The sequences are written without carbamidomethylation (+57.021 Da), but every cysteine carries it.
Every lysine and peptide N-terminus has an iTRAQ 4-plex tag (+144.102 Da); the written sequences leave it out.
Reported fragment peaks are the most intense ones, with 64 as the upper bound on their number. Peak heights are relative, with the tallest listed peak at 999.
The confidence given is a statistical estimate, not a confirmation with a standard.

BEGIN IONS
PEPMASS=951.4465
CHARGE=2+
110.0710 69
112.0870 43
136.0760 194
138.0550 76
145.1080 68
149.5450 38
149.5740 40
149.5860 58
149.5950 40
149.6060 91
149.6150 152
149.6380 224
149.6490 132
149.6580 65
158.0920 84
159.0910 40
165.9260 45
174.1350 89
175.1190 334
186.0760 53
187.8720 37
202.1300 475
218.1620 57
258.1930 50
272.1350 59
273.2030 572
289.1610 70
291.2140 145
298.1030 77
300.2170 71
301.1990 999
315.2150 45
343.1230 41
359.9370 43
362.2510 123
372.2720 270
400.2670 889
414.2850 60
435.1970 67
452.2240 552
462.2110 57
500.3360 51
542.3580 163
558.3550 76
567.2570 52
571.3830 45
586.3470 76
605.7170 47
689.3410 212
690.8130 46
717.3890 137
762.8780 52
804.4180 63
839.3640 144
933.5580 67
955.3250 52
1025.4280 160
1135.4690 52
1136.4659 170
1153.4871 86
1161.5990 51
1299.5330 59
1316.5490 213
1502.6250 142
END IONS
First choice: GVVWYQGESNADYNR
Estimated probability: 0.99
Next best: nothing close
Mods: only the fixed ones; Theoretical neutral mass: 1900.8826 Da; Explained intensity: 68%; Organism: Mus musculus; Measured neutral mass: 1900.878 Da
Fragment assignments:
y1	175.1190
y2	289.1610
y3	452.2240
y4	567.2570
y7	839.3640
y9	1025.4280
y10	1153.4871
y11	1316.5490
y12	1502.6250
b1	202.1300
b2	301.1990
b3	400.2670
b4	586.3470
y1-NH3	158.0920
y2-NH3	272.1350
y3-NH3	435.1970
y10-H2O	1135.4690
y10-NH3	1136.4659
y11-NH3	1299.5330
a1	174.1350
a2	273.2030
a3	372.2720
a4	558.3550
imm. R-NH3	112.0870
imm. Y	136.0760
imm. W	159.0910
tag ion	145.1080

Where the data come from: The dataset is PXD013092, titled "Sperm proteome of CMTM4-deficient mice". The sample under study is from Mus musculus. Sample details: material: sperm; itraq mix: Cmtm4 knockout and wild type. Digested with trypsin. Source instrument: Q Exactive.